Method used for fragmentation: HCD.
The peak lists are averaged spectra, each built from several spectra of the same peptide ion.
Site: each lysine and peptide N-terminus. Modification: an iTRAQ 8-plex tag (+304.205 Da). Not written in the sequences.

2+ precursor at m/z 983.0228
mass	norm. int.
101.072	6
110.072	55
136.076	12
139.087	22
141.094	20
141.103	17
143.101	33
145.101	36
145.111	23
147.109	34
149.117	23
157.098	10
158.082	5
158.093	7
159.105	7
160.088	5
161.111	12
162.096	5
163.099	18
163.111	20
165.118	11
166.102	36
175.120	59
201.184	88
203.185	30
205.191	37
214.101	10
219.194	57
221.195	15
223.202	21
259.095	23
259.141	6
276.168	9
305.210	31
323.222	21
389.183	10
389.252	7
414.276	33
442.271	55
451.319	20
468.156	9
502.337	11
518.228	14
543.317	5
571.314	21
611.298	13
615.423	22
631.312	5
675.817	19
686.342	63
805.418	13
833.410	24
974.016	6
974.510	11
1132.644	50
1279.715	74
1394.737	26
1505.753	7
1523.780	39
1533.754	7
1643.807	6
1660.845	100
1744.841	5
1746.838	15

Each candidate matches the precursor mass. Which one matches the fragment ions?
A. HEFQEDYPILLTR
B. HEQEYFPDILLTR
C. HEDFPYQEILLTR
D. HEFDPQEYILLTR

The answer is C. Counting the matched b and y ions gives 10 for A, 10 for B, 15 for C and 12 for D.

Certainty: 99%
Peak labels: 175.120 [y1], 276.168 [y2], 389.252 [y3], 502.337 [y4], 615.423 [y5], 1132.644 [y9], 1279.715 [y10], 1394.737 [y11], 1523.780 [y12], 442.271 [b1], 571.314 [b2], 686.342 [b3], 833.410 [b4], 611.298 [b7++], 675.817 [b8++], 158.093 [y1-NH3], 259.141 [y2-NH3], 1505.753 [y12-H2O], 414.276 [a1], 543.317 [a2], 805.418 [a4], 974.016 [parent-H2O++], 974.510 [parent-NH3++], 389.183 [int PYQ], 518.228 [int PYQE], 631.312 [int PYQEI], 101.072 [immonium Q], 110.072 [immonium H], 136.076 [immonium Y], 305.210 [tag ion]